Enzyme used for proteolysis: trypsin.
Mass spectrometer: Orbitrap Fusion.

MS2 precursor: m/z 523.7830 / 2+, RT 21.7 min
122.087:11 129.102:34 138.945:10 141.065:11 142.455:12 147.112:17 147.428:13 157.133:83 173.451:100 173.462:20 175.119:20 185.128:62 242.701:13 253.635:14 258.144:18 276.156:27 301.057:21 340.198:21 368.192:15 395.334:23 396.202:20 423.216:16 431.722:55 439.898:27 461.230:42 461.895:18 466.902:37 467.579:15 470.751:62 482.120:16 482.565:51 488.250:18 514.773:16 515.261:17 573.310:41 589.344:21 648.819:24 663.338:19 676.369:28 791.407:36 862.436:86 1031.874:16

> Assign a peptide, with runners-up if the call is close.
1. ALADSTGQKR [98%]

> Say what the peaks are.
a2: 157.133
y1: 175.119
b2: 185.128
y7^2: 396.202
y8-NH3^2: 423.216
y8^2: 431.722
precursor-H2O^2: 514.773
precursor-NH3^2: 515.261
y5: 589.344
y6: 676.369
y7: 791.407
y8: 862.436

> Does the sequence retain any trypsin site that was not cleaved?
1 (after K9).